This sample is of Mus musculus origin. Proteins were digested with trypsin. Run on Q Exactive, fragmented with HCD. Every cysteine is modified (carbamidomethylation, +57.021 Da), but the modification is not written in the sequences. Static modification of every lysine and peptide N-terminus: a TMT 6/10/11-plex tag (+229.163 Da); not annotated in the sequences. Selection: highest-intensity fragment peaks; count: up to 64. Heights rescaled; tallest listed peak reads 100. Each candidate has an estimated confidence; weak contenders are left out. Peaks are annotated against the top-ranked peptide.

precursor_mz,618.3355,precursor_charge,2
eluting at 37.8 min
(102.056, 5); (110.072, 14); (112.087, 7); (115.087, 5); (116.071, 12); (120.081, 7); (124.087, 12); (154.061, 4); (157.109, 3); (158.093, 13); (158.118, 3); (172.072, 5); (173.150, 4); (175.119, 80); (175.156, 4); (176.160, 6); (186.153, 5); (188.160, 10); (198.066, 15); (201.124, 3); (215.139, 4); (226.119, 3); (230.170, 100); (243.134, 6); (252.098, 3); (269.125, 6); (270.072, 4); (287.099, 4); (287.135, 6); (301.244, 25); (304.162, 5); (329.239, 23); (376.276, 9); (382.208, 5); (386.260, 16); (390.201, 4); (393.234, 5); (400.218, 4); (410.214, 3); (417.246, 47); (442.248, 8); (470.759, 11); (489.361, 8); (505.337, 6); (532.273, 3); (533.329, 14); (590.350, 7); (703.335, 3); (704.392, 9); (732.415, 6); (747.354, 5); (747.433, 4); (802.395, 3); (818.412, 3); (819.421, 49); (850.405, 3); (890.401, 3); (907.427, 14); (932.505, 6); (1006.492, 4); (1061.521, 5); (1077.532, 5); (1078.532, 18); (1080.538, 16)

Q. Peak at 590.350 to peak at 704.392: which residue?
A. Taking the difference yields 114.042, in agreement with asparagine (N), residue mass 114.043.

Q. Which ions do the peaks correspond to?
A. 230.170 cleaved tag, 175.119 y1, 819.421 b6, 417.246 y3, 301.244 a1, 329.239 b1, 386.260 b2, 907.427 y8, 533.329 b3, 158.093 y1-NH3, 704.392 b5, 590.350 b4, 112.087 Imm-R-NH3, 120.081 Imm-F, 505.337 a3, 932.505 b7, 243.134 internal LE, 287.135 y2-NH3, 172.072 internal GN, 102.056 Imm-E, 304.162 y2, 287.099 internal GND, 215.139 internal LE-CO, 400.218 y3-NH3, 850.405 y7, 157.109 y1-H2O, 890.401 y8-NH3, 802.395 b6-NH3, 703.335 y6, 532.273 y4

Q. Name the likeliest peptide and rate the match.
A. VGFGNDLER
Assignment confidence: very strong, 99%
Other contenders: nothing close